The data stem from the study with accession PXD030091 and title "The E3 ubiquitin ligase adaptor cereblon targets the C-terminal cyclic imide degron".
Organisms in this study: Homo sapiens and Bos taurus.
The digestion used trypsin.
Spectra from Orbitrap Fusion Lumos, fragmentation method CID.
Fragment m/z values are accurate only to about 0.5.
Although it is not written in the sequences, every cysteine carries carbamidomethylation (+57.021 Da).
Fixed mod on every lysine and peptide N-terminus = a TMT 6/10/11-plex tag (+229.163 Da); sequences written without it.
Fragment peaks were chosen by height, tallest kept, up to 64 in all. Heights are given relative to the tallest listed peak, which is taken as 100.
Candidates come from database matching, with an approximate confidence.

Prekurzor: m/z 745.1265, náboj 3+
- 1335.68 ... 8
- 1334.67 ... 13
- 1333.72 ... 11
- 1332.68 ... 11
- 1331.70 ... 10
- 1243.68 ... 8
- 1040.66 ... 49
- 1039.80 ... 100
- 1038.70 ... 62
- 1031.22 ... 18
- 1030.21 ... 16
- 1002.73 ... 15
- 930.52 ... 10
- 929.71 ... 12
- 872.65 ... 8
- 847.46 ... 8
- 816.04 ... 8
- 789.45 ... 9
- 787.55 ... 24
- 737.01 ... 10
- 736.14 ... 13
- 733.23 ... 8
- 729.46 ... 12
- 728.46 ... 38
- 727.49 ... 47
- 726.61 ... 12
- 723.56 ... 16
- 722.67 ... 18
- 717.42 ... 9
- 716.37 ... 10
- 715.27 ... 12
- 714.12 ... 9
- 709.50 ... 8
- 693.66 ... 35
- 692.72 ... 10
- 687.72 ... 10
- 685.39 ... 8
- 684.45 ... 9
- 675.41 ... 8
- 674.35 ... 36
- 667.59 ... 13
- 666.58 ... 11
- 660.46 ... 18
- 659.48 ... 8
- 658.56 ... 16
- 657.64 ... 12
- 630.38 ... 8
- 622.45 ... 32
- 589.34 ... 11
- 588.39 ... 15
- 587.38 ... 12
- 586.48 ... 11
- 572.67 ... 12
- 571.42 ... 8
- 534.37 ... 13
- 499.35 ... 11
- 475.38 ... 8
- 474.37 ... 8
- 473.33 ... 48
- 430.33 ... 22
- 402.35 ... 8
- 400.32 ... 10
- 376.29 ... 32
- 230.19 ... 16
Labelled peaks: 473.33 y2-NH3 | 674.35 b2 | 376.29 y1 | 787.55 b8^2 | 430.33 b4^2 | 660.46 y4 | 658.56 b6^2 | 929.71 b11^2 | 586.48 y3-NH3 | 714.12 b7-H2O^2 | 789.45 y5 | 675.41 b2 isotope | 474.37 y2-NH3 isotope | 872.65 b10^2 | 816.04 b9^2
Peptide call: SKGQVKEEGINK
Chance of being right: 99%
Modifications: only the fixed ones
Chemical formula: C87[13C]16H177N21[15N]4O28
Neutral mass: 2232.358 Da
Order not fixed by the main ion series: S1-K2, G3-Q4, V5-K6